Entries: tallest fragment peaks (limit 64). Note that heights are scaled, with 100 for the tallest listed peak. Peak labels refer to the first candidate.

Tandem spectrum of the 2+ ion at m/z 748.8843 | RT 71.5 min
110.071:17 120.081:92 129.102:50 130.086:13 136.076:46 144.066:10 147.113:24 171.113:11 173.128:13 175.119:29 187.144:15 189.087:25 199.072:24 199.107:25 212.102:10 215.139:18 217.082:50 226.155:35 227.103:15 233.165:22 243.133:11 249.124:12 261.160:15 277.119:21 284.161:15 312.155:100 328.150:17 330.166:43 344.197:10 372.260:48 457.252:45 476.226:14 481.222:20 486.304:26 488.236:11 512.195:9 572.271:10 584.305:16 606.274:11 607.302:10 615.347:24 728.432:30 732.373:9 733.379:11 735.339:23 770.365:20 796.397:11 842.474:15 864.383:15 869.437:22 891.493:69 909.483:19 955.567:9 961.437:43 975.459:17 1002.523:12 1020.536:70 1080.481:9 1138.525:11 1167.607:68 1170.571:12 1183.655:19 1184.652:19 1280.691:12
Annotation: 147.113 [y1 +K] | 372.260 [y3 +PK] | 486.304 [y4 +N] | 615.347 [y5 +E] | 728.432 [y6 +L] | 891.493 [y7 +Y] | 1020.536 [y8 +E] | 1167.607 [y9 +F] | 584.305 [y9²⁺] | 1280.691 [y10 +L] | 217.082 [b2 +DT] | 330.166 [b3 +L] | 606.274 [b5 +FE] | 129.102 [y1-H2O] | 130.086 [y1-NH3] | 1002.523 [y8-H2O] | 199.072 [b2-H2O] | 312.155 [b3-H2O] | 189.087 [a2] | 187.144 [internal TL-CO] | 212.102 [internal NP] | 215.139 [internal TL] | 226.155 [internal PK] | 233.165 [internal LF-CO] | 243.133 [internal LE] | 249.124 [internal FE-CO] | 261.160 [internal LF] | 277.119 [internal FE] | 120.081 [imm F] | 136.076 [imm Y]
Candidates:
* DTLFEYLENPKK	firm, 99%
Theoretical neutral mass: 1495.7559 Da
Mass error: -1.2 ppm
Intensity explained: 64%
Protein's organism: Nasonia vitripennis
Order taken from the database: D1-T2, P10-K11
Likely also present: IM[+15.9949]YSHLVDYFPEYDGPQR (3+, m/z 749.35): 175.119 [y1] | 457.252 [y4] | 735.339 [y6] | 864.383 [y7] | 961.437 [y8] | 975.459 [b8] | 1138.525 [b9]

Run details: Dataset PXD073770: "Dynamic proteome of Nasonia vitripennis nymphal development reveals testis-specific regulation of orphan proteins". In terms of species, the sample is from Nasonia vitripennis. The protease here was trypsin. Mass spectrometer: Q Exactive HF.